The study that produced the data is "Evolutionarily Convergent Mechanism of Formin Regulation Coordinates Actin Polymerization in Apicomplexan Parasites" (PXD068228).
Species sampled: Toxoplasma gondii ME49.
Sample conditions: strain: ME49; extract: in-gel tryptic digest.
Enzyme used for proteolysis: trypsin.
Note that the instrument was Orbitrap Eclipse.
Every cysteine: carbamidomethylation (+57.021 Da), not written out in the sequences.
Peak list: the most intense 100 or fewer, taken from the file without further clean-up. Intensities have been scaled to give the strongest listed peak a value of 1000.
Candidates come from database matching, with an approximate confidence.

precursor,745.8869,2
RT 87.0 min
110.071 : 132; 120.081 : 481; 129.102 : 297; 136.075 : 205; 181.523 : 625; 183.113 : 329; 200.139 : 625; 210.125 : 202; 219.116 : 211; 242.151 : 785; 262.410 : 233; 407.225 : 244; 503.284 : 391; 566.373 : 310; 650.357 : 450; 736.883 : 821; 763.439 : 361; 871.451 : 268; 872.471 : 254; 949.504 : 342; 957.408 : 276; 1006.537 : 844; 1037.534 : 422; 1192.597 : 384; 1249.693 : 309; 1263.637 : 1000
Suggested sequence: QVAGEGWIFGGLEK (very high, 99%)
Modified residues: none
Molecular formula: C69H103N17O20
Bonds covered: 7 of 13
Protein: Tetratricopeptide repeat-containing protein (TGME49_287480, S8GH21)
Residues: 4411-4424
Organism: Toxoplasma gondii
Neutral mass: 1489.759 Da
Fragment ions:
1263.637,y12
1006.537,y9
736.883,precursor-H2O^2+
200.139,a2
120.081,imm. F
650.357,y6
503.284,y5
1192.597,y11
763.439,y7
949.504,y8
129.102,y1-H2O
210.125,b2-H2O